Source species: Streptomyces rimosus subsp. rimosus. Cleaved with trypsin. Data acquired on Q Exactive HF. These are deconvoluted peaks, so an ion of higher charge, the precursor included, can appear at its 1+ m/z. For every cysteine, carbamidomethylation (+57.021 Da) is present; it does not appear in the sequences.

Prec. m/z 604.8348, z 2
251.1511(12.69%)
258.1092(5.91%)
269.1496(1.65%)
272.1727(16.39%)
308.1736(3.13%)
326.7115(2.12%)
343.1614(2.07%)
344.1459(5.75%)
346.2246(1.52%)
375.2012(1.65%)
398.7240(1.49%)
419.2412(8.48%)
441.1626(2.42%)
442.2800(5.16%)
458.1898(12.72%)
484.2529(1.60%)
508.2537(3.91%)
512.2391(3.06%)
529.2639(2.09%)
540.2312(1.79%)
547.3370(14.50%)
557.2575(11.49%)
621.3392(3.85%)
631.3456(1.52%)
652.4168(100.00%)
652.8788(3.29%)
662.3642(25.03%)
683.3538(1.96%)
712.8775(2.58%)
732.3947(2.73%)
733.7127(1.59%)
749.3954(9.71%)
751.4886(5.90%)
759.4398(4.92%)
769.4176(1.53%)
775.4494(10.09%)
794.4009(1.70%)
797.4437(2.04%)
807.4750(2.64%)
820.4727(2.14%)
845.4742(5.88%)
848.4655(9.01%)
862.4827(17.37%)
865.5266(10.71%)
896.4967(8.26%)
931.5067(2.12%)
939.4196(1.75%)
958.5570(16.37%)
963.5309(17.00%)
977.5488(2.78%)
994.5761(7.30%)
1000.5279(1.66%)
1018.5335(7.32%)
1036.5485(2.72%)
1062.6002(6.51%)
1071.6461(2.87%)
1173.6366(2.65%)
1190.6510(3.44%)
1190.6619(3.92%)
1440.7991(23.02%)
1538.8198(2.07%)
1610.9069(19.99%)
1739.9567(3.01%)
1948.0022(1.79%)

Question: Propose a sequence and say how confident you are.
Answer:
- DVENVPLPVAR (prob. 0.99)

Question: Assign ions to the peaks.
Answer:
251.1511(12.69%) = ?
258.1092(5.91%) = ?
269.1496(1.65%) = ?
272.1727(16.39%) = ?
308.1736(3.13%) = ?
326.7115(2.12%) = y6^2
343.1614(2.07%) = internal VEN
344.1459(5.75%) = b3
346.2246(1.52%) = ?
375.2012(1.65%) = ?
398.7240(1.49%) = ?
419.2412(8.48%) = ?
441.1626(2.42%) = b4-NH3
442.2800(5.16%) = y4
458.1898(12.72%) = b4
484.2529(1.60%) = ?
508.2537(3.91%) = ?
512.2391(3.06%) = ?
529.2639(2.09%) = a5
540.2312(1.79%) = b5-NH3
547.3370(14.50%) = ?
557.2575(11.49%) = b5
621.3392(3.85%) = ?
631.3456(1.52%) = ?
652.4168(100.00%) = y6
652.8788(3.29%) = ?
662.3642(25.03%) = ?
683.3538(1.96%) = ?
712.8775(2.58%) = ?
732.3947(2.73%) = ?
733.7127(1.59%) = ?
749.3954(9.71%) = b7-H2O
751.4886(5.90%) = y7
759.4398(4.92%) = ?
769.4176(1.53%) = ?
775.4494(10.09%) = ?
794.4009(1.70%) = ?
797.4437(2.04%) = ?
807.4750(2.64%) = ?
820.4727(2.14%) = ?
845.4742(5.88%) = ?
848.4655(9.01%) = ?
862.4827(17.37%) = ?
865.5266(10.71%) = y8
896.4967(8.26%) = ?
931.5067(2.12%) = ?
939.4196(1.75%) = ?
958.5570(16.37%) = ?
963.5309(17.00%) = b9
977.5488(2.78%) = y9-NH3
994.5761(7.30%) = y9
1000.5279(1.66%) = ?
1018.5335(7.32%) = ?
1036.5485(2.72%) = ?
1062.6002(6.51%) = ?
1071.6461(2.87%) = ?
1173.6366(2.65%) = ?
1190.6510(3.44%) = ?
1190.6619(3.92%) = ?
1440.7991(23.02%) = ?
1538.8198(2.07%) = ?
1610.9069(19.99%) = ?
1739.9567(3.01%) = ?
1948.0022(1.79%) = ?

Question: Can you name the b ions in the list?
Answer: b3, b4, b5 and b9.